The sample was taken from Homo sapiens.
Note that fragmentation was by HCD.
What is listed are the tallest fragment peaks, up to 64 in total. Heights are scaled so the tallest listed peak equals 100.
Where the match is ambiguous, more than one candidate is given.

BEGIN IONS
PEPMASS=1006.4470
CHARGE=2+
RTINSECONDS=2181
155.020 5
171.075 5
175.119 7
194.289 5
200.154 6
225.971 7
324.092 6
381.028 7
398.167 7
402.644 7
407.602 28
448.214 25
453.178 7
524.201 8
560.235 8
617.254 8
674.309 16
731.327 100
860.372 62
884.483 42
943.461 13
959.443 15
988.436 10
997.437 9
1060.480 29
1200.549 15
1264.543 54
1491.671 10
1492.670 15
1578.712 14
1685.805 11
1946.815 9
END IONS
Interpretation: TSSSASGGLGM(+15.99)TVEGPEGSER
Match confidence: 99%
Alternatives: -
Molecular formula: C78H130N24O36S
Calculated mass: 2010.8800 Da
Intensity explained: 69%
Backbone bonds with an ion: 10 of 20
From protein: Early estrogen-induced gene 1 protein (EEIG1, Q5T9C2)
Protein positions: 263-283
Observed mass: 2010.879 Da
Residues whose order the peaks leave open: T1-A5, G7-L9, G10-M11, P16-E17, G18-E20
Assigned peaks:
| m/z | ion |
|---|---|
| 175.119 | y1 |
| 448.214 | y4 |
| 674.309 | y6 |
| 731.327 | y7 |
| 860.372 | y8 |
| 959.443 | y9 |
| 1060.480 | y10 |
| 1264.543 | y12 |
| 1491.671 | y15 |
| 1578.712 | y16 |
| 1200.549 | y12-CH4SO |
| 171.075 | b2-H2O |
| 560.235 | b7-H2O |
| 617.254 | b8-H2O |
| 997.437 | precursor-H2O^2+ |
| 1492.670 | y15 isotope |